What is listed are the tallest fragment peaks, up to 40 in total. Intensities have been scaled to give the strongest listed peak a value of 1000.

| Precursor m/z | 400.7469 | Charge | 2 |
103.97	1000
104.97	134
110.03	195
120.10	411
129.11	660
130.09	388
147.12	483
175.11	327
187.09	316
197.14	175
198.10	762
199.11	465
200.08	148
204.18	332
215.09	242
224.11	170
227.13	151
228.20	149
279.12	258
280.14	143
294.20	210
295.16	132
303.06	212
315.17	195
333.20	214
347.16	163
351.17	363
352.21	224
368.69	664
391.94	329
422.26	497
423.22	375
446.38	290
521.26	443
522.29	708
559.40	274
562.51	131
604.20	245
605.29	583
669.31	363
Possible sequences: {"QLILEGK": 0.85, "LQIELGK": 0.15}
Modifications: none; Calculated mass: 799.4804 Da; Mass error: -1.4 ppm; Bonds covered: 5 of 6; Protein: Probable ATP-dependent RNA helicase DDX49 (DDX49, Q9Y6V7); Residues: 415-421; Organism: Homo sapiens; Neutral mass: 799.479 Da; Order not fixed by the main ion series: Q1-L2
Ions assigned, taking the likeliest candidate:
y1-H2O: 129.11
y1: 147.12
y2: 204.18
b2-H2O: 224.11
y3-H2O: 315.17
y3: 333.20
p-H2O^2: 391.94
y4: 446.38
y5: 559.40

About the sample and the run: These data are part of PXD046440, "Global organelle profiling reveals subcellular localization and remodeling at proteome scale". Species in the dataset: Homo sapiens and Human coronavirus OC43. Experimental condition: strain: HEK293; material: cells. The protease used was trypsin. Precursors were fragmented using HCD; instrument: Orbitrap Fusion Lumos. Expect fragment mass errors of up to 0.5 m/z.